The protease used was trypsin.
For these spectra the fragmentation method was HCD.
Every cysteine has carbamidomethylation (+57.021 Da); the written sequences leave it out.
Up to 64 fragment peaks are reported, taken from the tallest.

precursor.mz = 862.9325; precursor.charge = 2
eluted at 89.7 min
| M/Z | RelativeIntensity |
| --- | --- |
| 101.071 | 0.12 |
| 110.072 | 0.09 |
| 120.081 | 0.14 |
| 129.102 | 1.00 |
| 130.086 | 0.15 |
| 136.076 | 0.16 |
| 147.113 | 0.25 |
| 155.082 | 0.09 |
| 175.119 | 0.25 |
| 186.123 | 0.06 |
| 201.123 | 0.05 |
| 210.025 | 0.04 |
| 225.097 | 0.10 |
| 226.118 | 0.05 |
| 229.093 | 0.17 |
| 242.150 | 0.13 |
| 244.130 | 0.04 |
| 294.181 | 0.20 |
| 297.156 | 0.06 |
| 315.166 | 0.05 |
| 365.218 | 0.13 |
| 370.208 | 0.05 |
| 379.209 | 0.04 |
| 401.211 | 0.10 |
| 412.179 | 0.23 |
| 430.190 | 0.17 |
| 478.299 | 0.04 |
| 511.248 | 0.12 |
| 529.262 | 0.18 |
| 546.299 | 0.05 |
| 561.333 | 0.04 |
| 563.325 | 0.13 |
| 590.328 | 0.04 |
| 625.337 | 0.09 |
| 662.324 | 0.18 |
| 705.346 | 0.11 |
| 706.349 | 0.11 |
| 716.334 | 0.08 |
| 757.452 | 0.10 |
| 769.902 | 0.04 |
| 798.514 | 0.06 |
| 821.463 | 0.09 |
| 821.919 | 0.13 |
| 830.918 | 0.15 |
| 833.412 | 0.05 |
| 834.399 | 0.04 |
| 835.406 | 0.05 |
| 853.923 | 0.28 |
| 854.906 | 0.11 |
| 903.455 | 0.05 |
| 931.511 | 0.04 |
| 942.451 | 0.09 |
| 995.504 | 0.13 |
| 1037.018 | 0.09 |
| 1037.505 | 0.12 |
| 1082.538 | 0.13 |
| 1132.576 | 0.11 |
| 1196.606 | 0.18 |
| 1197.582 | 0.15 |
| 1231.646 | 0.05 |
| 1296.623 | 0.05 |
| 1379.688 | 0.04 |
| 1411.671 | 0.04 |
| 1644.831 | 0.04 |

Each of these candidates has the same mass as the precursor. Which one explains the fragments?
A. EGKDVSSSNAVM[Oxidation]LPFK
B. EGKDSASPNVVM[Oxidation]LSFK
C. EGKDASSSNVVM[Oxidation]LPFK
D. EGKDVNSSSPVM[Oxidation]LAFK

D, which is EGKDVNSSSPVM[Oxidation]LAFK. Counting the matched b and y ions gives 9 for A, 6 for B, 6 for C and 14 for D.

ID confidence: confident, 99%
Annotated peaks: 120.081: imm F, 129.102: y1-H2O, 130.086: y1-NH3, 147.113: y1, 294.181: y2, 297.156: b3-H2O, 315.166: b3, 365.218: y3, 412.179: b4-H2O, 430.190: b4, 478.299: y4, 511.248: b5-H2O, 529.262: b5, 625.337: y5, 716.334: b14++, 769.902: y14++, 821.463: y7, 853.923: prec-H2O++, 995.504: y9, 1082.538: y10, 1196.606: y11